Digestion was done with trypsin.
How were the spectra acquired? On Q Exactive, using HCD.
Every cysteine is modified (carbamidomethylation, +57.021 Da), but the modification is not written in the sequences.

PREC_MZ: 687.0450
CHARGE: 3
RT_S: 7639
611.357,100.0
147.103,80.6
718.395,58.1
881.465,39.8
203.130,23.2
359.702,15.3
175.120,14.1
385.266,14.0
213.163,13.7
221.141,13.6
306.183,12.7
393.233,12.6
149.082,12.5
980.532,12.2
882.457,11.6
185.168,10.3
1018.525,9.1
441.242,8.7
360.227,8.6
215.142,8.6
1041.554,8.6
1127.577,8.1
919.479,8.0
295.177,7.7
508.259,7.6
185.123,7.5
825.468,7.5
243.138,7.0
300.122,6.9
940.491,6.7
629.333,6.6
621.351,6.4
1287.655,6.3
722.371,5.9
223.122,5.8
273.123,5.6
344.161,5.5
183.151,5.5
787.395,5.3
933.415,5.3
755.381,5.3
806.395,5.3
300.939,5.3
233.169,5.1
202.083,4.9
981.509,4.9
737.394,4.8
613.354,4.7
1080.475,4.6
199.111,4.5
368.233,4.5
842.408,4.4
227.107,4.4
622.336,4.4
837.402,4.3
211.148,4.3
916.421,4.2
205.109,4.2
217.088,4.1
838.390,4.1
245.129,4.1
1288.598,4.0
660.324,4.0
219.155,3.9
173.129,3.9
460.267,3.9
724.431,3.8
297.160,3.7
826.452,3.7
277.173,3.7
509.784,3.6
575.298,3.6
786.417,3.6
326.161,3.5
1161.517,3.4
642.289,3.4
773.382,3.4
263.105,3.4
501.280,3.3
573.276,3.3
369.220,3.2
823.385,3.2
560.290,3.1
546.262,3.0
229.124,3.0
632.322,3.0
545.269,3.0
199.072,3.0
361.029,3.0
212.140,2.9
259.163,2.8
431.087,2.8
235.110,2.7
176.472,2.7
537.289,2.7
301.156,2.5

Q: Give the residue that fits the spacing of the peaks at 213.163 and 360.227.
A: Observed difference: 147.064. Matching residue: phenylalanine (F). Residue mass: 147.068.

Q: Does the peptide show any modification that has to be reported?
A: No reportable modification.

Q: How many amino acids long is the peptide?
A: It contains 18 residues.

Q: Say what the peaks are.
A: 175.120 [y1 +R], 611.357 [y5], 306.183 [y5(2+)], 724.431 [y6 +I], 825.468 [y7 +T], 1041.554 [y9 +TD], 980.532 [y17(2+)], 213.163 [b2 +VL], 360.227 [b3 +F], 919.479 [b8], 1018.525 [b9 +V], 368.233 [y3-17], 185.168 [a2]

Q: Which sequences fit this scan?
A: VLFICTANVTDTIPEPLR (99%)

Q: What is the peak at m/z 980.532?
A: Peak at m/z 980.532, assigned y17(2+): the last 17 residues (LFICTANVTDTIPEPLR), charge 2+.

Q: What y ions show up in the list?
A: y1, y5, y6, y7, y9 and y17.

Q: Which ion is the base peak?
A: Ion: y5. m/z: 611.357. Corresponds to the last 5 residues (PEPLR), charge 1+.

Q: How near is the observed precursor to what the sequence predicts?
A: Against the calculated m/z of 687.0346, the error is +15.1 ppm.